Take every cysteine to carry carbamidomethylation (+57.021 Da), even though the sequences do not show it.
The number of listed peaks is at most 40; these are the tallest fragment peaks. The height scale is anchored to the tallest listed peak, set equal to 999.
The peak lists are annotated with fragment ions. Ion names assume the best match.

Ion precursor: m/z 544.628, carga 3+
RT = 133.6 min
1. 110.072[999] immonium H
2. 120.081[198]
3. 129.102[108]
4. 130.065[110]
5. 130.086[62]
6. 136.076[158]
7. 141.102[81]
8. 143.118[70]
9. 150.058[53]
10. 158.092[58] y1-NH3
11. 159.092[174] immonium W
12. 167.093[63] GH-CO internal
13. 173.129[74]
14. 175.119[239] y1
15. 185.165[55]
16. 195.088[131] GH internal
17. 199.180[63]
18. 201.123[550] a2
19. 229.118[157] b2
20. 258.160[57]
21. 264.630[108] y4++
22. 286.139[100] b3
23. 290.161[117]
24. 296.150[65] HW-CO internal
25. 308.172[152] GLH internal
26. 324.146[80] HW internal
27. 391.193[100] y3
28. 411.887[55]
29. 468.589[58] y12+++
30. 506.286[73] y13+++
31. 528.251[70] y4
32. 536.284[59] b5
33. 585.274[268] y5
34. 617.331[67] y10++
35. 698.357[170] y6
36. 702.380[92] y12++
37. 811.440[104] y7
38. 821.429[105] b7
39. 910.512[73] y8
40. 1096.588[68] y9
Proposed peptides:
1. DLGLHWVILGHSER (prob. 99%)
Theoretical neutral mass: 1630.8580 Da | Source protein: Triosephosphate isomerase (bma-tpi-1, A0A0J9YA50) | Protein's organism: Brugia malayi

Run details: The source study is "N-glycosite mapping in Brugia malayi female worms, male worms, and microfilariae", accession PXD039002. Organism: Brugia malayi. Experimental condition: material: microfilariae; time: microfilariae; treatment: PNGase F deglycosylation in 18O water; extract: total tryptic peptides (no enrichment). The digesting enzyme was trypsin. Instrument = Q Exactive; fragmentation = HCD.